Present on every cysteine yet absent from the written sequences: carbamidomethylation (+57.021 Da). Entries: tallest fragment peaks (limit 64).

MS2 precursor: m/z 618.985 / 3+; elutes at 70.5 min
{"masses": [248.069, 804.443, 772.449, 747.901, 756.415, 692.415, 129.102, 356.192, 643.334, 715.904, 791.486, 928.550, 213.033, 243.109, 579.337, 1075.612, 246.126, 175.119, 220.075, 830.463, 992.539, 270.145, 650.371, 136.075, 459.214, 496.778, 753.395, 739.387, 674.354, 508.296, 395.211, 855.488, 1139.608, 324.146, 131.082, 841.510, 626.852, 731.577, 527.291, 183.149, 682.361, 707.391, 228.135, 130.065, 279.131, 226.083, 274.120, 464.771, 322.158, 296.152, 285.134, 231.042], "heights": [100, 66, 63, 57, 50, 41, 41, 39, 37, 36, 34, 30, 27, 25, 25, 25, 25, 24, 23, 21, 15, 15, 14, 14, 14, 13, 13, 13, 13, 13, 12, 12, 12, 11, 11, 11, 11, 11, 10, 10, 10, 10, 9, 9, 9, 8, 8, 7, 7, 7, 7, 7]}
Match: SCLNQLFHVLALHM[Oxidation]R [secure]
Molecular formula: C81H131N25O21S2; Intensity explained: 75%; Taxon: Mus musculus; Order not shown by the fragments: S1-C2, N4-Q5, A11-L12
Peak assignments:
  175.12 y1
  322.16 y2
  459.21 y3
  643.33 y5
  756.42 y6
  855.49 y7
  992.54 y8
  496.78 y8^2
  1139.61 y9
  626.85 y10^2
  747.90 y12^2
  804.44 y13^2
  248.07 b2
  395.21 y3-64
  508.30 y4-64
  579.34 y5-64
  692.42 y6-64
  739.39 y6-17
  791.49 y7-64
  928.55 y8-64
  1075.61 y9-64
  682.36 y11-17^2
  715.90 y12-64^2
  772.45 y13-64^2
  220.08 a2
  228.14 internal LN
  243.11 internal NQ
  246.13 internal CL-28
  274.12 internal CL
  285.13 internal FH
  356.19 internal LNQ

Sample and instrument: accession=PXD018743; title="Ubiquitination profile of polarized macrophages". This sample is of Mus musculus origin. The sample was digested using trypsin. Tandem mass spectra were obtained on Q Exactive by means of HCD fragmentation.